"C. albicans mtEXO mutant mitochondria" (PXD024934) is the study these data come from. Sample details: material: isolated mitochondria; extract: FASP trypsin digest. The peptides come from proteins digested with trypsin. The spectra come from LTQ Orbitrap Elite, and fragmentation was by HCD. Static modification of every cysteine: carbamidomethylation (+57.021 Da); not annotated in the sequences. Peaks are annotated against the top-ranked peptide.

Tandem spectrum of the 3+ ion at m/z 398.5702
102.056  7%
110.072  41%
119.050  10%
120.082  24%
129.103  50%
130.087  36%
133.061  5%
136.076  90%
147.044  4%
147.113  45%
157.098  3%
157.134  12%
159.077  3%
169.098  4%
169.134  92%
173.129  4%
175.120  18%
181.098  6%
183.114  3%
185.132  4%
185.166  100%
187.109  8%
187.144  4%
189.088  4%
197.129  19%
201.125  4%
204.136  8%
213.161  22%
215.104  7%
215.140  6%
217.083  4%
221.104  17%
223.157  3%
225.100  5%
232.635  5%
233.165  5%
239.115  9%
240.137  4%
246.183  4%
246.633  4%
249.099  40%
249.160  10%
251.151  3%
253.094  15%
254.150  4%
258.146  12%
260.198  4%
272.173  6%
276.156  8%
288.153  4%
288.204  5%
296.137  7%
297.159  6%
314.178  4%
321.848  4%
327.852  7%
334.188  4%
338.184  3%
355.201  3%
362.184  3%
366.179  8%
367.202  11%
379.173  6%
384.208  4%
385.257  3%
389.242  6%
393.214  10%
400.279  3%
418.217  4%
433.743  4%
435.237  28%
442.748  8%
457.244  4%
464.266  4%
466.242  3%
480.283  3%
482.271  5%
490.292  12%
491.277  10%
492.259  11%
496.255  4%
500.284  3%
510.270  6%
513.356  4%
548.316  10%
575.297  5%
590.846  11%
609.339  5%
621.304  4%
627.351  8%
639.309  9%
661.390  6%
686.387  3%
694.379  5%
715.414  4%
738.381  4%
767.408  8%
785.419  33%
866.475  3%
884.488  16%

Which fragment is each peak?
{"y1 +K": 147.113, "y2 +E": 276.156, "y3 +L": 389.242, "y4 +T": 490.292, "y5 +H": 627.351, "y5²⁺": 314.178, "y7 +GT": 785.419, "y7²⁺": 393.214, "y8 +V": 884.488, "y8²⁺": 442.748, "y9²⁺ +P": 491.277, "y9³⁺": 327.852, "b2 +IV": 213.161, "y1-H2O": 129.103, "y1-NH3": 130.087, "y2-H2O": 258.146, "y5-H2O": 609.339, "y7-H2O": 767.408, "y7-H2O²⁺": 384.208, "y8-H2O": 866.475, "y8-H2O²⁺": 433.743, "y9-H2O²⁺": 482.271, "a2": 185.166, "int. PVG": 254.150, "int. GTH": 296.137, "int. PVGT": 355.201, "int. PVGTH": 492.259, "E immonium": 102.056, "H immonium": 110.072}

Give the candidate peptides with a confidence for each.
IVPVGTHTLEK [0.99]